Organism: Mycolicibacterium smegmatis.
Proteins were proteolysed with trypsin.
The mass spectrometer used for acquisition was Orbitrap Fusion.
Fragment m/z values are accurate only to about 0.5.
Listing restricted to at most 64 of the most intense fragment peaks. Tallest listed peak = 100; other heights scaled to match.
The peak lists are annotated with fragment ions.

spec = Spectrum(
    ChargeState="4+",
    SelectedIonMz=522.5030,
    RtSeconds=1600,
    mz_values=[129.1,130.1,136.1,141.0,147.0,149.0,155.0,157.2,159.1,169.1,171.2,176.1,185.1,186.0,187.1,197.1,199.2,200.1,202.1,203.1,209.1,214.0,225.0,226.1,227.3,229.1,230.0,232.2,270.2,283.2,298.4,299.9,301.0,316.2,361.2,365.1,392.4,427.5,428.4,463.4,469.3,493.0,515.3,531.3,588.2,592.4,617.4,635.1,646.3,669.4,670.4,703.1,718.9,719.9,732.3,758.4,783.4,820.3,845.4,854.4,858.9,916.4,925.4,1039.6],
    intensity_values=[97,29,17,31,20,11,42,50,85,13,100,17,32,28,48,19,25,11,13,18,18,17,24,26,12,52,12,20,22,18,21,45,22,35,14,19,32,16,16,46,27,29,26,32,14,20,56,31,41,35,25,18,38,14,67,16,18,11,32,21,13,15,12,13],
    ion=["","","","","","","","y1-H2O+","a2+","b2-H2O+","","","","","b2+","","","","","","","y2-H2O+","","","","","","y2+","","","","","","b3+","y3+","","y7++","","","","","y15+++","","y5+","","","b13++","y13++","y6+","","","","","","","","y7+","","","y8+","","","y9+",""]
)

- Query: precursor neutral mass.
  2085.983 Da [(m/z − 1.00728) × 4].

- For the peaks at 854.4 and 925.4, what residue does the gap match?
  Measured gap 71.0 versus residue mass 71.0: a match to alanine (A).

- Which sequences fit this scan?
  DAEVVPAHSNAAAAHDVAEGR - 99%

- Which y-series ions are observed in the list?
  y2, y3, y5, y6, y7, y8, y9, y13 and y15.

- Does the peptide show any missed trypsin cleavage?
  No, none.

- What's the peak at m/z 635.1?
  It is y13++ at m/z 635.1: the last 13 residues (SNAAAAHDVAEGR), charge 2+.

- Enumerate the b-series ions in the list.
  b2, b3 and b13.